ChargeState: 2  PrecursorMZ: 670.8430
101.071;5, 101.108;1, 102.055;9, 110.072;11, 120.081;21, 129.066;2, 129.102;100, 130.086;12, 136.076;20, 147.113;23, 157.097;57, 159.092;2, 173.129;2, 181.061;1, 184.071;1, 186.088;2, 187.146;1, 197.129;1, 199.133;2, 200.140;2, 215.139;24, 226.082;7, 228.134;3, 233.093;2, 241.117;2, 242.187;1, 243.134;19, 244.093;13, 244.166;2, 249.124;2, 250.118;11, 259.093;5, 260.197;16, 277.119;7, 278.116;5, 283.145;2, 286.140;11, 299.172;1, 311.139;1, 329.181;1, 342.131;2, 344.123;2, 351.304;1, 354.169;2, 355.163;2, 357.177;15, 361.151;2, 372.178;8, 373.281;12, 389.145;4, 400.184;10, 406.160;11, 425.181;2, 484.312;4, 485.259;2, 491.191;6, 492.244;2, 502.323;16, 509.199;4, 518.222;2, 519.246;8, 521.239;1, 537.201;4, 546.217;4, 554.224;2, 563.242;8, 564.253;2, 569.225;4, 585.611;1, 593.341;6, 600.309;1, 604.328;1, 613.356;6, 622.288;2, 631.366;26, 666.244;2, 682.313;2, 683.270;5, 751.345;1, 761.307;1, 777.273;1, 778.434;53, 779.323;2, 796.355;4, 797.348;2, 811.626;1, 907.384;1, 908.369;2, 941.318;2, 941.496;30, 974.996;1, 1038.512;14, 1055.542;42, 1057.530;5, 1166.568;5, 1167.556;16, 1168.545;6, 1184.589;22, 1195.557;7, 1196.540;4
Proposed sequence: (+43.01)-LENYFEELLK (firm, 99%)
Theoretical neutral mass: 1339.6660 Da | Protein's organism: Homo sapiens | Precursor neutral mass: 1339.671 Da | Residues whose order the peaks leave open: none
Peak identities:
147.113: y1
260.197: y2
373.281: y3
502.323: y4
631.366: y5
778.434: y6
941.496: y7
1055.542: y8
1184.589: y9
157.097: b1
286.140: b2
400.184: b3
563.242: b4
130.086: y1-NH3
242.187: y2-H2O
484.312: y4-H2O
613.356: y5-H2O
1038.512: y8-NH3
1166.568: y9-H2O
1167.556: y9-NH3
546.217: b4-NH3
129.102: a1
215.139: internal EL-CO
226.082: internal EN-H2O
243.134: internal EL
244.093: internal EN
249.124: internal FE-CO
250.118: internal NY-CO
259.093: internal EE
277.119: internal FE
278.116: internal NY
283.145: internal YF-CO
311.139: internal YF
354.169: internal EEL-H2O
372.178: internal EEL
406.160: internal FEE
425.181: internal NYF
485.259: internal EELL
519.246: internal FEEL
554.224: internal ENYF
569.225: internal YFEE
101.108: immonium K
102.055: immonium E
120.081: immonium F
136.076: immonium Y

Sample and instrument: The sample comes from Homo sapiens. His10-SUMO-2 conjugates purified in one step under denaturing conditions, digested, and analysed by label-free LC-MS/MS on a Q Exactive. The digestion used trypsin. The data were collected using HCD fragmentation.